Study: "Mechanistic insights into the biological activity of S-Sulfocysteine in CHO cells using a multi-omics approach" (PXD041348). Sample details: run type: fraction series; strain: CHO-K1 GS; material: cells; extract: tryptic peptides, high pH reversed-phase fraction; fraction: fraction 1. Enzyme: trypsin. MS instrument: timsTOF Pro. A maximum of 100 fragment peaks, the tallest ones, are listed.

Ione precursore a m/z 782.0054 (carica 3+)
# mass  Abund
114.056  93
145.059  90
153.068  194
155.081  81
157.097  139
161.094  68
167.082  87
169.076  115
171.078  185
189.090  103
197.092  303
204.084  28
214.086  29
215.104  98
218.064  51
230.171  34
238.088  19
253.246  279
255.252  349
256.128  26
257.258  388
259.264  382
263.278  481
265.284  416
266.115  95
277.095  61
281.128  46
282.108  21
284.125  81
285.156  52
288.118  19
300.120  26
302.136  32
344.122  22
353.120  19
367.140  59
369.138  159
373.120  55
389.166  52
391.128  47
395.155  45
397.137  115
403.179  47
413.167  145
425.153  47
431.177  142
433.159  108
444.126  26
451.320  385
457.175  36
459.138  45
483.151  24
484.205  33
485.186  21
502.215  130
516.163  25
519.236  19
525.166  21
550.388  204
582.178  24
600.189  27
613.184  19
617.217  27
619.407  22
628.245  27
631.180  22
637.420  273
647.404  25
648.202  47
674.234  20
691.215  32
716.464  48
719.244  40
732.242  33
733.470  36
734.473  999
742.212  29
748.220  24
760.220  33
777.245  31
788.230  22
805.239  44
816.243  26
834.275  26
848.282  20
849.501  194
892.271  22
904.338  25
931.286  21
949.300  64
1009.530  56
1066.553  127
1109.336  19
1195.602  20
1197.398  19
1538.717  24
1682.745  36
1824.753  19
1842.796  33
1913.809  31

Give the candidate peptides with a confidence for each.
[Acetyl]-ATSEAC[Carbamidomethyl]GSGGNDEGC[Carbamidomethyl]DPSVK[TMTpro]
Confidence: 0.99

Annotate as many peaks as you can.
m/z 451.320: y1
m/z 550.388: y2
m/z 637.420: y3
m/z 734.473: y4
m/z 849.501: y5
m/z 1009.530: y6
m/z 1066.553: y7
m/z 1195.602: y8
m/z 1538.717: y12
m/z 1842.796: y15
m/z 114.056: b1
m/z 215.104: b2
m/z 302.136: b3
m/z 431.177: b4
m/z 502.215: b5
m/z 619.407: y3-H2O
m/z 716.464: y4-H2O
m/z 197.092: b2-H2O
m/z 284.125: b3-H2O
m/z 413.167: b4-H2O
m/z 484.205: b5-H2O
m/z 282.108: int(DPS-H2O)
m/z 288.118: int(SEA)
m/z 300.120: int(DPS)
m/z 344.122: int(GGND)
m/z 373.120: int(C[Carbamidomethyl]DP)
m/z 389.166: int(TSEA)

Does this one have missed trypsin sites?
None present.

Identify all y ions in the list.
y1, y2, y3, y4, y5, y6, y7, y8, y12 and y15.

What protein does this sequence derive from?
Cytochrome b5 type B (LOC113836502, A0A8C2LQD7), residues 2 to 21.

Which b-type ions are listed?
b1, b2, b3, b4 and b5.